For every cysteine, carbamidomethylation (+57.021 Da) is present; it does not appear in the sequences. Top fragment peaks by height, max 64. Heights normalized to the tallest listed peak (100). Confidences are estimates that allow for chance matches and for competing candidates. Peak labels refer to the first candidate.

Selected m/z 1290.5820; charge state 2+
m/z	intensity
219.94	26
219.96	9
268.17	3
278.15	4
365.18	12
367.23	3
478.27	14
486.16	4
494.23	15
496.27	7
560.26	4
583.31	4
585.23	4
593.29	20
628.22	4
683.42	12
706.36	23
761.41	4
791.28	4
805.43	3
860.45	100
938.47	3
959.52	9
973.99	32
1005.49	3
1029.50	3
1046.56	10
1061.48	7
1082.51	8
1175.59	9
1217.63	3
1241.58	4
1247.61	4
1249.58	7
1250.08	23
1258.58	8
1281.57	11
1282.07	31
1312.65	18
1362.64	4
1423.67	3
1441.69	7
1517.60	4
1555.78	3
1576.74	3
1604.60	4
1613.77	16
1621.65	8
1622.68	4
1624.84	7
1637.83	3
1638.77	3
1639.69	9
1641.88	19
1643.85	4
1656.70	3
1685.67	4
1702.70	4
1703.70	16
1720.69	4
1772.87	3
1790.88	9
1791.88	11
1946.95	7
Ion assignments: 278.15 -> y2, 365.18 -> y3, 494.23 -> y4, 593.29 -> y5, 860.45 -> y8, 959.52 -> y9, 1046.56 -> y10, 1175.59 -> y11, 1312.65 -> y12, 1441.69 -> y13, 1772.87 -> y16, 1061.48 -> y19 2+, 1621.65 -> b14, 1720.69 -> b15, 1423.67 -> y13-H2O, 628.22 -> b6-NH3, 791.28 -> b7-NH3, 1517.60 -> b13-NH3, 1604.60 -> b14-NH3, 1656.70 -> b15-CH4SO, 1702.70 -> b15-H2O, 1703.70 -> b15-NH3, 1258.58 -> p-CH4SO 2+, 1281.57 -> p-H2O 2+, 1282.07 -> p-NH3 2+, 268.17 -> internal-PGI, 367.23 -> internal-VPGI, 496.27 -> internal-PGIVE, 583.31 -> internal-PGIVES
Putative IDs:
#1 QNTDGEYAM(+15.99)LEHESVPGIVESMK (prob. 0.99)
Molecular formula: C108H170N28O41S2
Theoretical neutral mass: 2579.1520 Da
Mass error: -1.0 ppm
Intensity explained: 53%
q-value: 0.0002
Protein: Isocitrate dehydrogenase (NAD(+)) 3 non-catalytic subunit gamma, isoform A (Idh3g, Q8MT18)
Protein positions: 171-193
Organism: Drosophila melanogaster
Residues the ladder does not order: Q1-D4, G5-Y7, A8-L10, P16-I18, M22-K23

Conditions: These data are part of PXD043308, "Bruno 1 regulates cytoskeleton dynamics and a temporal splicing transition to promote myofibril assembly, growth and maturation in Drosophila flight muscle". The sample originates from Drosophila melanogaster. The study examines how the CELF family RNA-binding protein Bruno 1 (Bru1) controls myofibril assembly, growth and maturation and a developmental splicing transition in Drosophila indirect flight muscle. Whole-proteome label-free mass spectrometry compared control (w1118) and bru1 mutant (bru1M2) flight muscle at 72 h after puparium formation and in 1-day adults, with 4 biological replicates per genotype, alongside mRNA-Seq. The sample: material: flight muscle. The digesting enzyme was trypsin. Note that the data were acquired on Q Exactive HF with HCD fragmentation.